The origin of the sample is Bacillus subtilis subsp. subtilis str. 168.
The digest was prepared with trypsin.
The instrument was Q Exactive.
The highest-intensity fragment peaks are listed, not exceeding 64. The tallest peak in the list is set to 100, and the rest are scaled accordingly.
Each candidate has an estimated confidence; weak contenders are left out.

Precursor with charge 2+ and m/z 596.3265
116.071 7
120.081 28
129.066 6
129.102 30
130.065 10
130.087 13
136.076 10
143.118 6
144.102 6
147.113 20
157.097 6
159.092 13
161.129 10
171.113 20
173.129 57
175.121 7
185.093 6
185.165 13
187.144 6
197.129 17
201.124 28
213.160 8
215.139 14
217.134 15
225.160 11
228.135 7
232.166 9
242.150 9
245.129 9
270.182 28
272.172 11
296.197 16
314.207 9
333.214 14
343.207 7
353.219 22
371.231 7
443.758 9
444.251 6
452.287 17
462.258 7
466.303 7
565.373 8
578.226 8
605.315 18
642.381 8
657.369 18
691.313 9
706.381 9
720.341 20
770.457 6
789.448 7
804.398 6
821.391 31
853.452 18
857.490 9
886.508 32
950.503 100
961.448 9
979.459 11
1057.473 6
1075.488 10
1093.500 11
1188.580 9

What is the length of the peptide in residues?
Residues: 11.

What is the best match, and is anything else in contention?
GALPFM[Oxidation]ADLIK 0.99

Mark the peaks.
147.113: y1+, 706.381: y6+, 853.452: y7+, 950.503: y8+, 129.066: b2+, 242.150: b3+, 129.102: y1-H2O+, 130.087: y1-NH3+, 642.381: y6-CH4SO+, 789.448: y7-CH4SO+, 886.508: y8-CH4SO+, 578.226: internal PFM[Oxidation]AD, 691.313: internal PFM[Oxidation]ADL, 120.081: Imm-F

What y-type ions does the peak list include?
y1, y6, y7 and y8.

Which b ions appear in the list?
b2 and b3.